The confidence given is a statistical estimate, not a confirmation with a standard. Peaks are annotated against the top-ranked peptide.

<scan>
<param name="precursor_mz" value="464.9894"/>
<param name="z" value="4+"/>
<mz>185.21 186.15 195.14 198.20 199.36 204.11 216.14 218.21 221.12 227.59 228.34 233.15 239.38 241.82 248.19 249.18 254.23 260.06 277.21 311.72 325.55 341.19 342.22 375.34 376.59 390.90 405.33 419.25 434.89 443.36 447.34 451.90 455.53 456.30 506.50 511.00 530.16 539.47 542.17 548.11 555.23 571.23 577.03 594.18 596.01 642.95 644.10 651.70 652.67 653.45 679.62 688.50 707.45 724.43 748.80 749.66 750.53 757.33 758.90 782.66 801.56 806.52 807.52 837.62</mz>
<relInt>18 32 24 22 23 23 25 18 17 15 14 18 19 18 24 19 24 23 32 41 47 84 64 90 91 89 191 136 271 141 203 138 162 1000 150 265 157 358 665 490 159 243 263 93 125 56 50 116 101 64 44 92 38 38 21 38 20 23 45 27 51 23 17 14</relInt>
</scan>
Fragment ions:
186.15	y2-H2O
198.20	b2-H2O
204.11	y2
216.14	b2
277.21	b5^2+
341.19	y3
375.34	y6^2+
390.90	b7^2+
419.25	b8^2+
456.30	y4
506.50	b14^3+
511.00	y9^2+
539.47	y10^2+
542.17	y15-H2O^3+
548.11	y15^3+
555.23	y5
571.23	b16^3+
596.01	y11^2+
651.70	b12^2+
688.50	y13^2+
758.90	b14^2+
806.52	y7
Plausible peptides:
1. SKEHANIGTIGH(cam)VDHGK | 85%
PTMs: carbamidomethylation on H12
Monoisotopic mass: 1855.9289 Da
Share of listed intensity explained: 61%
Bonds covered: 13 of 16
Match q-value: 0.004
Protein: Elongation factor Tu (tuf, A6QEK0)
Location: 9-25

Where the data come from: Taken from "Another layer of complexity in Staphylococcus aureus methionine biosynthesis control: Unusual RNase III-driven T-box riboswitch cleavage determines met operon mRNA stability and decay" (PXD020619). Taxonomy: Staphylococcus aureus subsp. aureus str. Newman. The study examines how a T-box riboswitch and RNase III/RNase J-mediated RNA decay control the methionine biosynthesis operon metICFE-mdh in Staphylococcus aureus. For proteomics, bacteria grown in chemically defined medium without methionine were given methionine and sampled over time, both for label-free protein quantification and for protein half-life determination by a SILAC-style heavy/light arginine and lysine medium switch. Conditions of this sample: strain: Newman; material: cells; medium: chemically defined medium without methionine; treatment: methionine addition after methionine deprivation; dose: 10 mM methionine. Enzyme: trypsin. Fragments were measured at unit resolution, so match them within 0.5 m/z.